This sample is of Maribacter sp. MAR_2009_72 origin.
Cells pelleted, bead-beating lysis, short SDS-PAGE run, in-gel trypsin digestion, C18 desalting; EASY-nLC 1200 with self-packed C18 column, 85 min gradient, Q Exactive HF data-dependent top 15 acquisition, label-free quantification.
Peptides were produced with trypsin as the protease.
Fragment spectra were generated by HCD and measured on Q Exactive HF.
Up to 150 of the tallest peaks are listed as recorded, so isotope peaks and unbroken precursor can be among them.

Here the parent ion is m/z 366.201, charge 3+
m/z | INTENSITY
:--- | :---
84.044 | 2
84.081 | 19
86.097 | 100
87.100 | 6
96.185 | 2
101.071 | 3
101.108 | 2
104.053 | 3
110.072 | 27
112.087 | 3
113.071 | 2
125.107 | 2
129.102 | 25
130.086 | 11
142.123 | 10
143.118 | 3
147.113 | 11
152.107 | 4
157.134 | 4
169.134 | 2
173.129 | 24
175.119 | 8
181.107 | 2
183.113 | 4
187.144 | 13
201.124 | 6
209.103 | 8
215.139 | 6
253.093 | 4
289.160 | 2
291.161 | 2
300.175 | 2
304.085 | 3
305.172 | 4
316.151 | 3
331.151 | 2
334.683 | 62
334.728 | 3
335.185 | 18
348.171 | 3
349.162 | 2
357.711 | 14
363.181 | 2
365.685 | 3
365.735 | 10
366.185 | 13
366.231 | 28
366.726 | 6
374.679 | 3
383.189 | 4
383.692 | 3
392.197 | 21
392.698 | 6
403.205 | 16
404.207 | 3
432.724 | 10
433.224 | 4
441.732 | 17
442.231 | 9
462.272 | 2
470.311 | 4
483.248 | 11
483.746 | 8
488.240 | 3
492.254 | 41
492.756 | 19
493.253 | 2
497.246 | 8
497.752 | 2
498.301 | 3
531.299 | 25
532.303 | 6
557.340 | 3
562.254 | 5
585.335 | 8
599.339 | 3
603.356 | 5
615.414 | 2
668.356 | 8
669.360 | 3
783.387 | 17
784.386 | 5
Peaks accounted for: y1 +R (175.119), y2 +N (289.160), y3 +N (403.205), y4 +K (531.299), y5 +H (668.356), y5^2+ (334.683), y6 +D (783.387), y6^2+ (392.197), y7^2+ +V (441.732), y8^2+ +T (492.254), b2 +LT (215.139), y6-18^2+ (383.189), y7-18^2+ (432.724), y8-18^2+ (483.248), a2 (187.144), internal TV-28 (173.129), internal TV-18 (183.113), internal TV (201.124), internal DH (253.093), internal TVD (316.151), imm K-17 (84.081), imm L/I (86.097), imm K (101.108), imm H (110.072), imm R-17 (112.087), imm L/I isotope (87.100), y5^2+ isotope (335.185), y6-18^2+ isotope (383.692), y6^2+ isotope (392.698), y3 isotope (404.207), y7-18^2+ isotope (433.224), y7^2+ isotope (442.231), y8-18^2+ isotope (483.746), y8^2+ isotope (492.756), y4 isotope (532.303), y5 isotope (669.360), y6 isotope (784.386)
Peptide call: LTVDHKNNR [99%]
Mods: none | Molecular formula: C45H77N17O15 | Intensity explained: 69% | Bond coverage: 8 of 8 | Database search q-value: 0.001 | Precursor neutral mass: 1095.581 Da | Specificity: one end was not made by the enzyme | Order not fixed by the main ion series: none